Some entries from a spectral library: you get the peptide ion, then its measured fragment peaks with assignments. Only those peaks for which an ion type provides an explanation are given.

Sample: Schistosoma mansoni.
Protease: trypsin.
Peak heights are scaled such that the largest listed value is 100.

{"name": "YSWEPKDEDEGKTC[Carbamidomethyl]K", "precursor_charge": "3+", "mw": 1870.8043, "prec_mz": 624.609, "mass": [136.076,1306.595,159.092,1081.438,223.108,593.307,226.155,408.192,722.350,246.124,147.113,251.102,966.419,419.171,307.144,585.252,274.117,130.086,854.881,316.131,262.086], "intensity": [100,52,37,35,30,16,16,15,13,12,11,10,6,6,5,5,5,4,4,3,3], "ann": ["immonium Y","y11","immonium W","y9","a2","y5","internal PK","y3","y6","internal SW-CO","y1","b2","y8","b3-H2O","y2","internal PKDED","internal SW","y1-NH3","y14^2","internal WE","internal TC[Carbamidomethyl]"]}
Reliability: 99%